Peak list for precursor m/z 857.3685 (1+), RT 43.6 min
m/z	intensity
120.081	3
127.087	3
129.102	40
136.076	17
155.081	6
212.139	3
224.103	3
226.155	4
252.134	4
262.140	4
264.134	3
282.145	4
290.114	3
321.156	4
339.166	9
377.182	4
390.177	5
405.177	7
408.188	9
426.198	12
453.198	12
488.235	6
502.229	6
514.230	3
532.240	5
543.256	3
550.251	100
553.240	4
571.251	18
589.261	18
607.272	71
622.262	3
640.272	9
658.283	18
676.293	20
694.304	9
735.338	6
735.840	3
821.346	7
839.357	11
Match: YSGPPSSY (prob. 0.99)
Modifications: none
Formula: C39H52N8O14
Monoisotopic mass: 856.3603 Da
Precursor mass error: +1.1 ppm
Matched intensity: 72%
Source protein: Interleukin enhancer-binding factor 3 (ILF3, Q12906)
Residues: 867-874
Precursor neutral mass: 856.361 Da
Order taken from the database: none
Peak annotations:
internal GP-28 127.09
immonium Y 136.08
internal GP 155.08
internal GPP 252.13
internal PPS-18 264.13
internal PPS 282.15
internal SGPP 339.17
a4 377.18
b4 405.18
y4 453.20
b5 502.23
y5-18 532.24
y5 550.25
b6-18 571.25
b6 589.26
y6 607.27
b7-18 658.28
b7 676.29
y7 694.30
p-18 839.36

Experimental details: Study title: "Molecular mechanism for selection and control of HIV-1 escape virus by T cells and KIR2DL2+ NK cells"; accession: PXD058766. The study covers Homo sapiens and Human immunodeficiency virus 1. Recorded for this sample: strain: CD4.221-C*12:02; material: B lymphoblastoid cells; treatment: HIV-1 NL4-3 PolV472A infection; genotype: virus Pol V472A mutant; time: 3 days post infection; extract: HLA class I peptides (W6/32 immunoprecipitation); fraction: even fraction pool. Data were acquired on peptides that had not been treated with a protease. The data come from Q Exactive HF.